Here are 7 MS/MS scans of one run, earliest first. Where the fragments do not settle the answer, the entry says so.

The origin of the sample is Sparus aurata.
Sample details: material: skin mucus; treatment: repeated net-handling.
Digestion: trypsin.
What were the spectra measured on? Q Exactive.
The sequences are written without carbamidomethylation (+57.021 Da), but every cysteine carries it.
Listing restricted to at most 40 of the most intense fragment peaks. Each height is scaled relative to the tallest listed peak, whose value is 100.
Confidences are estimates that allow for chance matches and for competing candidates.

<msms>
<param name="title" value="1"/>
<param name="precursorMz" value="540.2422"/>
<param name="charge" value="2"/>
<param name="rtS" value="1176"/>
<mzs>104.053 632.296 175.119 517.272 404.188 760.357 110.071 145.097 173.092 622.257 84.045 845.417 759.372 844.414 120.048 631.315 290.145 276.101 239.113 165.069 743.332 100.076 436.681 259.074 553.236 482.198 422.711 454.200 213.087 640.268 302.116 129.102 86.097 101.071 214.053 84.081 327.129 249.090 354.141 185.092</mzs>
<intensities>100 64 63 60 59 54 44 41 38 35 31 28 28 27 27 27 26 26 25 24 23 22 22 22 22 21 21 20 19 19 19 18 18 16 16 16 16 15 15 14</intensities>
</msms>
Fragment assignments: -
Putative peptide: no peptide assigned
Part of the spectrum fits: HTDQASMPDNTAAQK (3+, m/z 538.91): b2 239.113, b3 354.141, b4 482.198, b5 553.236, b6 640.268, y8 844.414

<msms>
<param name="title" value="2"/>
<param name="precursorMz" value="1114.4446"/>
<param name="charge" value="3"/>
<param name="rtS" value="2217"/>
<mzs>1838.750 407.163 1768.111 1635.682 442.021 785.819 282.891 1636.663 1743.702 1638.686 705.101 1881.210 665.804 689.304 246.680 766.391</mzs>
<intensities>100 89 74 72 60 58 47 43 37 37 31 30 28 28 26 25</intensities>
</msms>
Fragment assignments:
- 766.391: y6
Putative peptide: (-17.03)-QYLM(+15.99)DGAESSSESEMEVDDQSEEEM(+15.99)NTKK
Probability correct: 25%
Other contenders: (-17.03)-QYLM(+15.99)DGAESSSESEM(+15.99)EVDDQSEEEMNTKK (20%); (-17.03)-QYLMDGAESSSESEM(+15.99)EVDDQSEEEM(+15.99)NTKK (15%)
The doubt is over which residue is modified.

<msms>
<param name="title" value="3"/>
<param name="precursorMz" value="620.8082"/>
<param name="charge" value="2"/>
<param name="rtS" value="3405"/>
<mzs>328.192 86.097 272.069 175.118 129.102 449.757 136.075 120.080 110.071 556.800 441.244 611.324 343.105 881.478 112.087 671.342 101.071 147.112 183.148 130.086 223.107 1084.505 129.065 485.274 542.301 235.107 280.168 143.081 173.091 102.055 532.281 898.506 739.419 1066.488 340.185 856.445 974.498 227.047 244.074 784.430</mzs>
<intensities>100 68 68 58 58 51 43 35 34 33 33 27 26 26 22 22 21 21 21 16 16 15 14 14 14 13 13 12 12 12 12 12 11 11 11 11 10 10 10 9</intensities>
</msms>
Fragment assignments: -
Putative peptide: unknown

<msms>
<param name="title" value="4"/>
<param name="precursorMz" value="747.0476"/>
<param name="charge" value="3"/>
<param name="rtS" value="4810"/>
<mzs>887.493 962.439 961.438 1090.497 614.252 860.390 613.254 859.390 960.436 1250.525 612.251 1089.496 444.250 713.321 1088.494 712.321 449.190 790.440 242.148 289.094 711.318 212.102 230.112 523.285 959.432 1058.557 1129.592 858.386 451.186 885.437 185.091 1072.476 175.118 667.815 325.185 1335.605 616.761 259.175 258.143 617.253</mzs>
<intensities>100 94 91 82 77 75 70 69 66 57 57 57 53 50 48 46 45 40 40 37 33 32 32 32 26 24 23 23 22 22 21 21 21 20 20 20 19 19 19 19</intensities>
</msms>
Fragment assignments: -
Putative peptide: no confident match

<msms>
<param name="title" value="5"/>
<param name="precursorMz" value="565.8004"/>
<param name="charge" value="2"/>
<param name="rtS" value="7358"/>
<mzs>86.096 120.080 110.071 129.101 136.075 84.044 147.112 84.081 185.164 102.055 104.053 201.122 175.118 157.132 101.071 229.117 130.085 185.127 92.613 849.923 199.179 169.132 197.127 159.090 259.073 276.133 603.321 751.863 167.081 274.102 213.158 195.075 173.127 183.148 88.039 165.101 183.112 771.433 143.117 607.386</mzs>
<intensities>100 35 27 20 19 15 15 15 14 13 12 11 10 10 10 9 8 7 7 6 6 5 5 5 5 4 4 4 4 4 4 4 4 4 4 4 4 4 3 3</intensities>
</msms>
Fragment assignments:
- 147.112: y1 +K
- 771.433: y6
- 229.117: b2 +LD
- 129.101: y1-H2O
- 130.085: y1-NH3
- 201.122: a2
- 84.044: imm(E-H2O)
- 84.081: imm(K-NH3)
- 86.096: imm(L/I)
- 88.039: imm(D)
- 102.055: imm(E)
- 104.053: imm(M)
- 159.090: imm(W)
Putative peptide: LDMPEVLWK
Probability correct: 30%

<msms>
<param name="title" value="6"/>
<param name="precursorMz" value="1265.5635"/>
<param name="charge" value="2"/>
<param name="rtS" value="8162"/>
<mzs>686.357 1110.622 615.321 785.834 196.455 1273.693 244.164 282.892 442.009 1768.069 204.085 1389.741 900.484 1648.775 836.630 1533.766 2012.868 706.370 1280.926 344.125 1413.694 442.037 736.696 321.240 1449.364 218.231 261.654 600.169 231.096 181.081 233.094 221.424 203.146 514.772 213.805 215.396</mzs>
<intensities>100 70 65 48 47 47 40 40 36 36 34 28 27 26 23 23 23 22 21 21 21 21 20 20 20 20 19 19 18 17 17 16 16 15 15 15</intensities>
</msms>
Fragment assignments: -
Putative peptide: unassigned

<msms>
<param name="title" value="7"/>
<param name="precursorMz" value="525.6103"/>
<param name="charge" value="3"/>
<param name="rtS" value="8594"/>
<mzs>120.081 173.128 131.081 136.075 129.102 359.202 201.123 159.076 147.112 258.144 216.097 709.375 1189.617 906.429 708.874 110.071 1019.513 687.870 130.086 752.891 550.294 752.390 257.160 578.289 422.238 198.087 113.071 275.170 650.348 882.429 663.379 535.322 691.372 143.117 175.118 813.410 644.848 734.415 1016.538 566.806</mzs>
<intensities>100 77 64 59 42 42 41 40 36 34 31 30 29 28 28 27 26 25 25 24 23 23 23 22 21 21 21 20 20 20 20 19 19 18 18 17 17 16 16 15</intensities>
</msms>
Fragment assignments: -
Putative peptide: unassigned